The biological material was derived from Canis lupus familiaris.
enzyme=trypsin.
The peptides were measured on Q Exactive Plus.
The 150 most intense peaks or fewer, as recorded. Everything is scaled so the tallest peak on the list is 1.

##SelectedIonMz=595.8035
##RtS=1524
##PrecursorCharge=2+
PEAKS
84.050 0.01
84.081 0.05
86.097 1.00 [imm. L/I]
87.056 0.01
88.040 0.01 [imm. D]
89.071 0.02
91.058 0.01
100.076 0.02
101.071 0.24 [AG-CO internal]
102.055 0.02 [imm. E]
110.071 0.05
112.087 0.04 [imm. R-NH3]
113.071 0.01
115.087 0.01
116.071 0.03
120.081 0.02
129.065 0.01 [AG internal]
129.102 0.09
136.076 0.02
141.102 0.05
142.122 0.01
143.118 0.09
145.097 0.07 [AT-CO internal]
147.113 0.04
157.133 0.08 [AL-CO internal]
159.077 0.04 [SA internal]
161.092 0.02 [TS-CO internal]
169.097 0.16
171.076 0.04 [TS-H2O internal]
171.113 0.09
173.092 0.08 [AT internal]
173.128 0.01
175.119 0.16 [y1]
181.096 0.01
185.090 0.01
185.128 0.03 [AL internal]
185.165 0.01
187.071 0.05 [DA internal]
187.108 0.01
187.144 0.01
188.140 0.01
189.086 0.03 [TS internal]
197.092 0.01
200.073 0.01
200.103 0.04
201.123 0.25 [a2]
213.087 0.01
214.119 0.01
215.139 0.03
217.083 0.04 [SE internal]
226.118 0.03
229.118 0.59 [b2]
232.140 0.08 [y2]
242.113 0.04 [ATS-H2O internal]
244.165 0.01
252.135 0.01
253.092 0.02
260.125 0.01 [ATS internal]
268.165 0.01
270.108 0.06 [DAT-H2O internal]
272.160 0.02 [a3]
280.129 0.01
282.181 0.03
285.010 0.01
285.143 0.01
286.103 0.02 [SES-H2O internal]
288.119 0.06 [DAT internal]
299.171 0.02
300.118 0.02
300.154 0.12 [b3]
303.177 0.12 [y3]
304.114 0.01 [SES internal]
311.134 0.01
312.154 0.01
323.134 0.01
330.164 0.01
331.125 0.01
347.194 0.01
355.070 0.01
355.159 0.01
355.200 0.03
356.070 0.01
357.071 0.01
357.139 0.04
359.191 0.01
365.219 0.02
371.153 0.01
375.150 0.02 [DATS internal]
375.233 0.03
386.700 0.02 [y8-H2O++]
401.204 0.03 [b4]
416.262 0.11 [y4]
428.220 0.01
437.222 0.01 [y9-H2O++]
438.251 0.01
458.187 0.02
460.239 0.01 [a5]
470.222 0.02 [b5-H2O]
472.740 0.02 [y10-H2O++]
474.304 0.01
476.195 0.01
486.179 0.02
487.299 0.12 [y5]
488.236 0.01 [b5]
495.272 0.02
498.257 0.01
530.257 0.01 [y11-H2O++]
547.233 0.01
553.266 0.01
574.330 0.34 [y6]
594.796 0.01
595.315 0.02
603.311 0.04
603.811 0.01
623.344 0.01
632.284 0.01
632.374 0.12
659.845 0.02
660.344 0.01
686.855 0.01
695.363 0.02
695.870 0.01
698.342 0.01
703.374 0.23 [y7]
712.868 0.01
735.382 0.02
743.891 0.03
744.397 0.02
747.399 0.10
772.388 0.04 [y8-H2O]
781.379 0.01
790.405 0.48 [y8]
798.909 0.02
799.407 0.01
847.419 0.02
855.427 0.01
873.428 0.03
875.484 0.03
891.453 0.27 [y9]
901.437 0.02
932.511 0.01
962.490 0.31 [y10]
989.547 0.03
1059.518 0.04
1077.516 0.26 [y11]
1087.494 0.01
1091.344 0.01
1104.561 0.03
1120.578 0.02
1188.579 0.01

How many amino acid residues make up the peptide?
Number of residues: 12.

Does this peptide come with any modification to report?
No, none to report.

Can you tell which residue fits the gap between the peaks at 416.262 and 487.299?
Gap of 71.037 observed, consistent with residue mass 71.037 for alanine (A).

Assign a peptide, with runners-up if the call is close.
IDATSESALAGR [0.99]
Probably co-isolated: VAQPAITDNKDGTVTVR [z=3] - b2 171.113, b3 299.171, y3 375.233, y4 474.304, y6 632.374, y7 747.399, y10 1104.561